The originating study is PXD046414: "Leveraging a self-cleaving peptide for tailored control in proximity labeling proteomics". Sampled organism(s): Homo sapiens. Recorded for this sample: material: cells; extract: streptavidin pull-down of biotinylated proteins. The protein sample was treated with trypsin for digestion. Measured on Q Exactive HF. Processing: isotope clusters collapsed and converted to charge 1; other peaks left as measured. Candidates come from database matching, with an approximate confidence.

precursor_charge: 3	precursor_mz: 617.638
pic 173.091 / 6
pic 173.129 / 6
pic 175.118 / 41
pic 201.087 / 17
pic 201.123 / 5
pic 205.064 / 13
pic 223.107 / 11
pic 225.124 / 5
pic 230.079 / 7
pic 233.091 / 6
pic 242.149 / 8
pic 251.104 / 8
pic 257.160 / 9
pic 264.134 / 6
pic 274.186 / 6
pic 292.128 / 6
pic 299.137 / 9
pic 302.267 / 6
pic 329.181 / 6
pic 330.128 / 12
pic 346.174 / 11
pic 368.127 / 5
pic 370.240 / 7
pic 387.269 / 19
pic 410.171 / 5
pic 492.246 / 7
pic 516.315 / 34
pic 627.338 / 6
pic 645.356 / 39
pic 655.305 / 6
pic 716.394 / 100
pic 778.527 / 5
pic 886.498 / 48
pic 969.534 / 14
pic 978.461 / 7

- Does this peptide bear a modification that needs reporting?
  Yes. Present: oxidation on M7.

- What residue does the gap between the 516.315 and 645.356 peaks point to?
  The observed gap, 129.041, agrees with the residue mass of glutamate (E), 129.043.

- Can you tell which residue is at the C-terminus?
  R, that is, arginine.

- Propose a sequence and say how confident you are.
  YSLQYYM[+15.9949]GLAEELVR (prob. 0.99)

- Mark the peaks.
  y6 716.394, y8 886.498, y1 175.118, y5 645.356, y4 516.315, y3 387.269, int AE 201.087, y9-64 969.534, int M[+15.9949]G 205.064, int AEE 330.128, b3-18 346.174, a2 223.107, y2-17 257.160, b2 251.104, int LQ 242.149, y3-17 370.240, b4 492.246, b2-18 233.091, int SLQ 329.181, int AE-28 173.091, y5-18 627.338, b5 655.305, int SL-28 173.129, int QY 292.128, y2 274.186, int QY-28 264.134, int YM[+15.9949]G 368.127, int SL 201.123

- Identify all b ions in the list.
  b2, b4 and b5.